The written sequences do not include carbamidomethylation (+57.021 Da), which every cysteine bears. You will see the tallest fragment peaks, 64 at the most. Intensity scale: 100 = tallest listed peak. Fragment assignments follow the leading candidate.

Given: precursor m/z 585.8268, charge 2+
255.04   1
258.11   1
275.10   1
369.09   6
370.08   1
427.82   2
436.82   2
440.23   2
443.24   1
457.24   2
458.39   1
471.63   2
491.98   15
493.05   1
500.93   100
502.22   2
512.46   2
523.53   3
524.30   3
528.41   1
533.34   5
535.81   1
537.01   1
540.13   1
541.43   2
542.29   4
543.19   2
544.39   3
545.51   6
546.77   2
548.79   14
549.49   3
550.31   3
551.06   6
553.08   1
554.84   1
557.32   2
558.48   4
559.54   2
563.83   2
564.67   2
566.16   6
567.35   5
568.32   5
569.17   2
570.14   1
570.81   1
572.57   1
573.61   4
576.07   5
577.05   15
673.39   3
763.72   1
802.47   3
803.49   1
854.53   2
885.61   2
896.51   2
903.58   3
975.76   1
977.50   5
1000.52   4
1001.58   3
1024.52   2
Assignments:
369.09,b4
370.08,b4 iso1
491.98,y8-H2O++
500.93,y8++
544.39,y4
548.79,y9-H2O++ or y9-NH3++
577.05,parent-H2O++
673.39,y5
802.47,y6
803.49,y6 iso1
896.51,b8
903.58,y7
1000.52,y8
1001.58,y8 iso1
1024.52,b9
Proposed peptide: GLPTEERIQK
P(correct): 99%
Monoisotopic mass: 1169.6404 Da; Error: -1.2 ppm; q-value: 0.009; Species: Mus musculus; Order taken from the database: G1-L2, R7-I8

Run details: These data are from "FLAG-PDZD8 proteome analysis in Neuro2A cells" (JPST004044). The sample under study is from Mus musculus. Sample details: strain: Neuro2A; material: cells; extract: FLAG immunoprecipitate. Digestion enzyme: trypsin. Note that the instrument was LTQ Orbitrap. Expect fragment mass errors of up to 0.5 m/z.